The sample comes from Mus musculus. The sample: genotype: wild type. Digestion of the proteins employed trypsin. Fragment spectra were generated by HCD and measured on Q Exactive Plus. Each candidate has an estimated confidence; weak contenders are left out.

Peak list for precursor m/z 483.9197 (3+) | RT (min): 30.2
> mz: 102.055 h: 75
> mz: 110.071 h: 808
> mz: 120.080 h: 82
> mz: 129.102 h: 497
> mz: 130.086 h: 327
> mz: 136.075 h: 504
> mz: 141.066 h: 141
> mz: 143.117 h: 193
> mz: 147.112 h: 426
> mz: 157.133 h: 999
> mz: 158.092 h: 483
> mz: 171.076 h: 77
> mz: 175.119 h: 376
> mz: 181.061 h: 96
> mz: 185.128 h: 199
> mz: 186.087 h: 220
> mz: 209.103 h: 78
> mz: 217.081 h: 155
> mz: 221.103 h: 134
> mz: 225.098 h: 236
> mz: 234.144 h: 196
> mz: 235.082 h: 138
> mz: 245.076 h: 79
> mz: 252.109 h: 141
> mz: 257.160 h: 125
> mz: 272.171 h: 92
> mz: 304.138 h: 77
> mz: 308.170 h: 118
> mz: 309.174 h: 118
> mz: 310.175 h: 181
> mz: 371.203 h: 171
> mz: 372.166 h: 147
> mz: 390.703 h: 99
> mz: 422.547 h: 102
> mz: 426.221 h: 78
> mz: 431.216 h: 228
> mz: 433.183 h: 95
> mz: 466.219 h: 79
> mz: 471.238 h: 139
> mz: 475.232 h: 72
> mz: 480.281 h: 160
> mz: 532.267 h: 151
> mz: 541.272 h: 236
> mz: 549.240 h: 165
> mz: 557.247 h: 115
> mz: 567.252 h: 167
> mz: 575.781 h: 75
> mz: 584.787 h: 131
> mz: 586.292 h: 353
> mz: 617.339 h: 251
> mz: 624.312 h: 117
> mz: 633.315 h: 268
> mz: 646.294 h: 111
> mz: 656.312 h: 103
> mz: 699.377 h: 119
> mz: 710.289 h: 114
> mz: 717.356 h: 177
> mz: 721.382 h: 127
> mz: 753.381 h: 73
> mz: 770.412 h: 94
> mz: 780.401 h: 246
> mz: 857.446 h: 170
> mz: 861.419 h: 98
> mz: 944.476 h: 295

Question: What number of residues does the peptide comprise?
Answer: Number of residues: 14.

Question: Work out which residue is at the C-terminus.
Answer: Lysine, i.e. K.

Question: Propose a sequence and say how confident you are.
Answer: ALPSHSSAISQHSK (prob. 99%)

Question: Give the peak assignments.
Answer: 147.112 (y(1) +K) | 234.144 (y(2) +S) | 371.203 (y(3) +H) | 586.292 (y(5) +SQ) | 699.377 (y(6) +I) | 770.412 (y(7) +A) | 857.446 (y(8) +S) | 944.476 (y(9) +S) | 541.272 (y(10)²⁺ +H) | 584.787 (y(11)²⁺ +S) | 633.315 (y(12)²⁺ +P) | 422.547 (y(12)³⁺) | 185.128 (b(2) +AL) | 129.102 (y(1)-H2O) | 130.086 (y(1)-NH3) | 753.381 (y(7)-NH3) | 532.267 (y(10)-H2O²⁺) | 575.781 (y(11)-H2O²⁺) | 624.312 (y(12)-H2O²⁺) | 157.133 (a(2)) | 225.098 (SH internal) | 567.252 (PSHSSA internal) | 110.071 (immonium H)